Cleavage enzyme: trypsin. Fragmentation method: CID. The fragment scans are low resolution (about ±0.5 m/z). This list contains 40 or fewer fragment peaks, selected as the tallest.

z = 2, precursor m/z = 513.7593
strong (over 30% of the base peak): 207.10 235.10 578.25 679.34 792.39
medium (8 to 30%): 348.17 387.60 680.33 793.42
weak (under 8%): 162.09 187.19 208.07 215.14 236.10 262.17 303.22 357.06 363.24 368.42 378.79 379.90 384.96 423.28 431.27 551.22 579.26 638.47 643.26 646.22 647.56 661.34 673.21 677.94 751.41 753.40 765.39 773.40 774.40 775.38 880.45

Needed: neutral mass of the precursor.
1025.504 Da = 2 × (m/z − 1.00728).

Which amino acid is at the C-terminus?
Lysine, K.

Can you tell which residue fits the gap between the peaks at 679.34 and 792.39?
The two peaks differ by 113.05; this matches leucine or isoleucine (L/I), residue mass 113.08.

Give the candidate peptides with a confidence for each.
- SFITSQTDK	0.99

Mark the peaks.
207.10 a2
235.10 b2
262.17 y2
348.17 b3
363.24 y3
387.60 y7-H2O²⁺
431.27 b4-H2O
578.25 y5
579.26 y5 13C
646.22 b6-H2O
661.34 y6-H2O
679.34 y6
680.33 y6 13C
765.39 b7
774.40 y7-H2O
792.39 y7
793.42 y7 13C
880.45 b8